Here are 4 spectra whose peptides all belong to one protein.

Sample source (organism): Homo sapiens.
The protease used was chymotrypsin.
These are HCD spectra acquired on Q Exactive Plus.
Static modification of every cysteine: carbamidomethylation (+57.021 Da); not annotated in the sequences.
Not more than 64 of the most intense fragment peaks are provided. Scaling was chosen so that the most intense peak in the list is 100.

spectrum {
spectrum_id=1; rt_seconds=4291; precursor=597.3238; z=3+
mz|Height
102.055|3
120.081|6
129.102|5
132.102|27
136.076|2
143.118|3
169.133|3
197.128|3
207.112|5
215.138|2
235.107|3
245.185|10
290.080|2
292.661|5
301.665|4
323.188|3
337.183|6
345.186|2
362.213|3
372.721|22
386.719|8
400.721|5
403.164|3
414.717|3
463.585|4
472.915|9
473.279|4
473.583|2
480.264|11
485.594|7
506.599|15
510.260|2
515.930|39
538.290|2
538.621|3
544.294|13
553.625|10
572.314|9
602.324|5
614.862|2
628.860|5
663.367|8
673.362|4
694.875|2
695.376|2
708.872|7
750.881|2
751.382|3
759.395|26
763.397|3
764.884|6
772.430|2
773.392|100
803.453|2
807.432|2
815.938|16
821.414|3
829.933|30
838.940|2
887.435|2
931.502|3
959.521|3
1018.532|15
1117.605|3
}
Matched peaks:
132.10  y1
245.19  y2
931.50  y7
1018.53  y8
1117.61  y9
345.19  b3
473.28  b4
602.32  b5
301.67  b5++
673.36  b6
337.18  b6++
772.43  b7
386.72  b7++
572.31  b10++
628.86  b11++
708.87  b12++
773.39  b13++
829.93  b14++
292.66  b5-H2O++
764.88  b13-NH3++
821.41  b14-NH3++
290.08  int(CE)
403.16  int(LCE)
102.06  E immonium
Candidate peptides: {"RTSKEAVSQRLCELL": "secure, 99%"}

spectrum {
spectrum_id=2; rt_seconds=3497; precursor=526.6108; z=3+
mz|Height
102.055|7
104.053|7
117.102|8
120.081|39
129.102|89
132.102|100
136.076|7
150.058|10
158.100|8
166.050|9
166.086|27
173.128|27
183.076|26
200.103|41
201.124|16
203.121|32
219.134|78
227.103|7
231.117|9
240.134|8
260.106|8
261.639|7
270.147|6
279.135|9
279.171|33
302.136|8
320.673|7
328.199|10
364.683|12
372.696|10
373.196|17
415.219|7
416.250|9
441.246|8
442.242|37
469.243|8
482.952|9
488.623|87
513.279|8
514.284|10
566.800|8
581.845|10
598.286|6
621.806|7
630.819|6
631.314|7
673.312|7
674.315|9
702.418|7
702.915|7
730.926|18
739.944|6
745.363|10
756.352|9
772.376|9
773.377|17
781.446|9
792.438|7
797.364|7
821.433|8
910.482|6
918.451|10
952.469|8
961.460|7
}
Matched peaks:
132.10  y1
219.13  y2
781.45  y7
910.48  y8
200.10  b2
328.20  b3
442.24  b4
270.15  b5++
797.36  b7
630.82  b11++
201.12  y2-H2O
183.08  b2-NH3
261.64  b5-NH3++
621.81  b11-H2O++
416.25  int(KTSV)
469.24  int(KNPE)
102.06  E immonium
120.08  F immonium
Candidate peptides: {"AQKNPEEFKTSVSL": "secure, 99%"}

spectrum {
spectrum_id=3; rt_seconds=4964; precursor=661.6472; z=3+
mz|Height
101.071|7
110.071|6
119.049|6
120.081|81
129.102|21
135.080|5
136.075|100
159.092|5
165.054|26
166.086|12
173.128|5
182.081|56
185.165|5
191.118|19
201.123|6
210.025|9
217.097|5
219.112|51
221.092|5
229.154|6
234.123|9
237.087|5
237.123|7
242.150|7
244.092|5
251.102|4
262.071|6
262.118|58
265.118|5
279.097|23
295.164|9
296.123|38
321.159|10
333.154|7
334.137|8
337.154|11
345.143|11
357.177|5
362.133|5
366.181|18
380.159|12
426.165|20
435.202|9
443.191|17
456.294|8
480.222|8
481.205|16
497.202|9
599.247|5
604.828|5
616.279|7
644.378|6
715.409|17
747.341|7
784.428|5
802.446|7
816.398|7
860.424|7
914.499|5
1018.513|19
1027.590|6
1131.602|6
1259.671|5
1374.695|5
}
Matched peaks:
182.08  y1
345.14  y2
456.29  b4
644.38  b6
715.41  b7
802.45  b8
1018.51  b10
1131.60  b11
1259.67  b12
1374.70  b13
784.43  b8-H2O
357.18  int(DLQ)
101.07  Q immonium
136.08  Y immonium
Candidate peptides: {"SRIVTSASTDLQDYTYY": "secure, 99%"}

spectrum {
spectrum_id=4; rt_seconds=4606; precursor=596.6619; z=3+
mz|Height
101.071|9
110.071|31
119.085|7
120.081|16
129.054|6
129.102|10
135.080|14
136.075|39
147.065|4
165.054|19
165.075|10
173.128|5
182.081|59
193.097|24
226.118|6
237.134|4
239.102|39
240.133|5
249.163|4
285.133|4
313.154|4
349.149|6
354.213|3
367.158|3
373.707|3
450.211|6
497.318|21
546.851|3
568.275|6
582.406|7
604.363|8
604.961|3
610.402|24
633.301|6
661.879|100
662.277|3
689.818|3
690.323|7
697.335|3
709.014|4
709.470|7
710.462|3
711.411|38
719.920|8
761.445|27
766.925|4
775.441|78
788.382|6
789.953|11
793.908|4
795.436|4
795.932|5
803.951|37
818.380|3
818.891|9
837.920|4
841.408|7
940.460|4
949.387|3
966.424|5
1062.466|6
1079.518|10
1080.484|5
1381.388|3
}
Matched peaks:
182.08  y1
239.10  y2
367.16  y3
966.42  y8
497.32  b4
249.16  b4++
610.40  b5
709.47  b6
546.85  b9++
604.36  b10++
661.88  b11++
711.41  b12++
775.44  b13++
803.95  b14++
349.15  y3-H2O
120.08  b2-NH3++
766.93  b13-NH3++
795.44  b14-NH3++
582.41  a5
101.07  Q immonium
136.08  Y immonium
795.93  b14-NH3++ iso1
Candidate peptides: {"RVIQIVINRDDVQGY": "secure, 99%"}

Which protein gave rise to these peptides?
AP-2 complex subunit alpha-2 (AP2A2, O94973).

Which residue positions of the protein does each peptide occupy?
AQKNPEEFKTSVSL (215-228), SRIVTSASTDLQDYTYY (234-250), RVIQIVINRDDVQGY (463-477), RTSKEAVSQRLCELL (921-935).

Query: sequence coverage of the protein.
6%, that is 61 of 939 residues.